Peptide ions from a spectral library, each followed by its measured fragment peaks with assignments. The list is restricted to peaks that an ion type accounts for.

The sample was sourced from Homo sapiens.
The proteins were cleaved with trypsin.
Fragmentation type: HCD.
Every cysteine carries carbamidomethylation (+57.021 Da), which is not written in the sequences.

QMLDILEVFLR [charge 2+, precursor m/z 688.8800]
mz 120.08 height 96.09 ann imm. F; mz 175.12 height 55.86 ann y1
mz 201.12 height 33.79 ann internal LD-CO; mz 215.14 height 17.00 ann internal LE-CO
mz 229.12 height 28.83 ann internal LD; mz 232.11 height 22.09 ann a2
mz 242.10 height 34.13 ann b2-H2O; mz 243.13 height 14.11 ann internal LE
mz 260.11 height 19.41 ann b2; mz 288.20 height 12.51 ann y2
mz 355.18 height 12.19 ann b3-H2O; mz 356.16 height 18.09 ann b3-NH3
mz 435.28 height 15.48 ann y3; mz 470.21 height 30.15 ann b4-H2O
mz 471.19 height 36.30 ann b4-NH3; mz 534.34 height 29.22 ann y4
mz 663.38 height 60.99 ann y5; mz 679.88 height 34.01 ann p-H2O++
mz 776.47 height 100.00 ann y6; mz 889.55 height 56.49 ann y7
mz 1004.59 height 74.85 ann y8; mz 1117.67 height 74.95 ann y9
Reliability: strong

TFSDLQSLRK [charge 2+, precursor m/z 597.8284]
mz 120.08 height 8.91 ann imm. F; mz 129.10 height 13.26 ann y1-H2O
mz 130.09 height 3.66 ann y1-NH3; mz 147.11 height 5.11 ann y1
mz 221.13 height 100.00 ann a2; mz 249.12 height 19.15 ann b2
mz 303.21 height 2.74 ann y2; mz 316.15 height 2.75 ann internal SDL
mz 336.16 height 2.88 ann b3; mz 372.74 height 4.93 ann y6++
mz 416.30 height 3.07 ann y3; mz 433.17 height 3.29 ann b4-H2O
mz 451.18 height 3.80 ann b4; mz 473.77 height 5.29 ann y8++
mz 503.33 height 15.04 ann y4; mz 538.30 height 2.60 ann y9-H2O++
mz 547.31 height 3.31 ann y9++; mz 614.36 height 2.97 ann y5-NH3
mz 631.39 height 20.51 ann y5; mz 744.47 height 23.02 ann y6
mz 859.50 height 13.13 ann y7; mz 928.52 height 4.87 ann y8-H2O
mz 929.51 height 5.73 ann y8-NH3; mz 946.53 height 67.03 ann y8
mz 1093.60 height 3.27 ann y9
Reliability: very strong

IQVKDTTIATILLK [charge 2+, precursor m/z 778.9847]
mz 101.07 height 4.71 ann imm. Q; mz 129.10 height 59.72 ann y1-H2O
mz 130.09 height 11.95 ann y1-NH3; mz 147.11 height 29.17 ann y1
mz 197.13 height 4.67 ann internal TI-H2O; mz 200.14 height 13.62 ann internal QV-CO
mz 215.14 height 4.85 ann internal TI; mz 225.12 height 15.59 ann b2-NH3
mz 228.13 height 5.53 ann internal QV; mz 228.17 height 17.90 ann internal VK
mz 242.15 height 100.00 ann b2; mz 260.20 height 22.02 ann y2
mz 341.22 height 17.15 ann b3; mz 373.28 height 19.26 ann y3
mz 527.30 height 25.63 ann b10-H2O++; mz 536.30 height 8.75 ann b10++
mz 583.84 height 9.98 ann b11-H2O++; mz 587.41 height 7.29 ann y5
mz 608.88 height 11.99 ann y11++; mz 713.44 height 8.44 ann y13-H2O++
mz 713.93 height 12.89 ann y13-NH3++; mz 872.59 height 6.18 ann y8
mz 899.52 height 5.09 ann b8; mz 973.63 height 10.94 ann y9
mz 1053.59 height 12.03 ann b10-H2O; mz 1070.65 height 4.76 ann y10-H2O
mz 1071.61 height 9.81 ann b10; mz 1088.66 height 31.45 ann y10
mz 1216.75 height 21.78 ann y11; mz 1315.82 height 21.39 ann y12
Reliability: very strong

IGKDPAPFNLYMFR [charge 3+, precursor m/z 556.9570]
mz 120.08 height 65.53 ann imm. F; mz 136.08 height 44.92 ann imm. Y
mz 141.10 height 7.24 ann b3-H2O++; mz 158.09 height 6.33 ann y1-NH3
mz 169.10 height 18.09 ann internal PA; mz 175.12 height 44.58 ann y1
mz 186.12 height 13.89 ann internal GK; mz 199.11 height 5.19 ann b4-NH3++
mz 217.13 height 36.82 ann internal PF-CO; mz 245.13 height 16.85 ann internal PF
mz 284.12 height 14.25 ann internal DPA; mz 305.16 height 20.26 ann y2-NH3
mz 322.19 height 15.38 ann y2; mz 340.19 height 21.23 ann b7++
mz 359.17 height 25.05 ann internal PFN; mz 386.24 height 40.89 ann a4
mz 412.22 height 5.37 ann internal KDPA; mz 414.23 height 36.28 ann b4
mz 453.22 height 52.10 ann y3; mz 564.31 height 6.04 ann b6-H2O
mz 582.32 height 53.96 ann b6; mz 616.29 height 100.00 ann y4
mz 729.37 height 37.84 ann y5; mz 826.38 height 12.95 ann y6-NH3
mz 843.41 height 57.96 ann y6; mz 940.49 height 16.04 ann b9
mz 973.46 height 14.62 ann y7-NH3; mz 990.48 height 25.49 ann y7
mz 1070.51 height 7.06 ann y8-NH3; mz 1087.53 height 20.76 ann y8
Reliability: very strong